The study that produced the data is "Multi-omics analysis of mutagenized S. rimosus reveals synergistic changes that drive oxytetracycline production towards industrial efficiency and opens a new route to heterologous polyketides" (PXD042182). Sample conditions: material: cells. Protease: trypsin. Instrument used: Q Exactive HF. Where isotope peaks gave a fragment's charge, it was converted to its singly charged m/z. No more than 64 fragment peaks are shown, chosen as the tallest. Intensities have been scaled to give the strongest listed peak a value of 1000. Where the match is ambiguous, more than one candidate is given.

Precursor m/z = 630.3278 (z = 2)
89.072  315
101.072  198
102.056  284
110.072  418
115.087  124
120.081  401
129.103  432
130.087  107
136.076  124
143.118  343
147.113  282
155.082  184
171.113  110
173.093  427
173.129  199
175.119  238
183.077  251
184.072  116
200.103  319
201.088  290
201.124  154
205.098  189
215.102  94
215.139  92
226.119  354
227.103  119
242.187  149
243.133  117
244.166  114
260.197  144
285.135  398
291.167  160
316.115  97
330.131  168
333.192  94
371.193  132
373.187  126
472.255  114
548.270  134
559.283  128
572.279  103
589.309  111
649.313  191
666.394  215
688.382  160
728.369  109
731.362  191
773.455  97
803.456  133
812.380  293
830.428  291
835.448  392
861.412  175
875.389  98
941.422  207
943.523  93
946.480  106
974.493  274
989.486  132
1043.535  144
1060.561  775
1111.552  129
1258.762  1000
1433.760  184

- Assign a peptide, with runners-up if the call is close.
  AQPQFVQQWK
Assignment confidence: almost certain

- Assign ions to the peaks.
  101.07 = immonium Q, 120.08 = immonium F, 129.10 = y1-H2O, 130.09 = y1-NH3, 147.11 = y1, 183.08 = b2-NH3, 200.10 = b2, 333.19 = y2, 373.19 = internal PQF, 472.26 = internal PQFV, 572.28 = b5, 589.31 = y4, 688.38 = y5, 728.37 = internal PQFVQQ, 835.45 = y6, 946.48 = y7-NH3, 1043.54 = y8-NH3, 1060.56 = y8

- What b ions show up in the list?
  b2 and b5.

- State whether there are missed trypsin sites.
  None present.